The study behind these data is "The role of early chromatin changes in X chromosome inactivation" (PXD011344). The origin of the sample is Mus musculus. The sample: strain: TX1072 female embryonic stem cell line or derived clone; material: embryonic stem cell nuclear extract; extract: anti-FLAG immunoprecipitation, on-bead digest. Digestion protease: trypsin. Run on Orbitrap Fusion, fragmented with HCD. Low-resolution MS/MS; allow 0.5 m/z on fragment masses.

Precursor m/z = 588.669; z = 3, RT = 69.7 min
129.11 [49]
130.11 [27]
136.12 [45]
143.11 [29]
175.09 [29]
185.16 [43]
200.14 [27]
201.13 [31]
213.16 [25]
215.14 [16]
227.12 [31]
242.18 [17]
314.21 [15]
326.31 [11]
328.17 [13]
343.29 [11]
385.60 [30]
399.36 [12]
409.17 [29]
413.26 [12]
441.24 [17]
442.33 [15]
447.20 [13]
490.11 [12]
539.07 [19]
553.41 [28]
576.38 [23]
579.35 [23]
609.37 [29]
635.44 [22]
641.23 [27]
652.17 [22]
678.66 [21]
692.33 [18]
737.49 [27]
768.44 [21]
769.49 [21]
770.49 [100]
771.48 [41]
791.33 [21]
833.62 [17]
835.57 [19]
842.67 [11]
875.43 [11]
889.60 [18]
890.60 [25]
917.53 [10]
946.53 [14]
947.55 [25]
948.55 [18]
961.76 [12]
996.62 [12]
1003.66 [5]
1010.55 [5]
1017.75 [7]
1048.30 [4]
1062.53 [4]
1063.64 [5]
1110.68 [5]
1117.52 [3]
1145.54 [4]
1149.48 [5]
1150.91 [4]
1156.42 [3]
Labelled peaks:
- 129.11: y1-H2O+
- 185.16: a2+
- 200.14: y2-H2O+
- 201.13: y2-NH3+
- 213.16: b2+
- 409.17: b4-H2O+
- 447.20: y4+
- 768.44: b7+
- 770.49: y7+
- 771.48: y7+ isotope
- 996.62: y9+
- 1110.68: y10+
Ranking:
- VLVDINNPEPLIQTAK - 0.80
- SRDAKLVLLNMPGPPR - 0.15
Observed mass: 1762.985 Da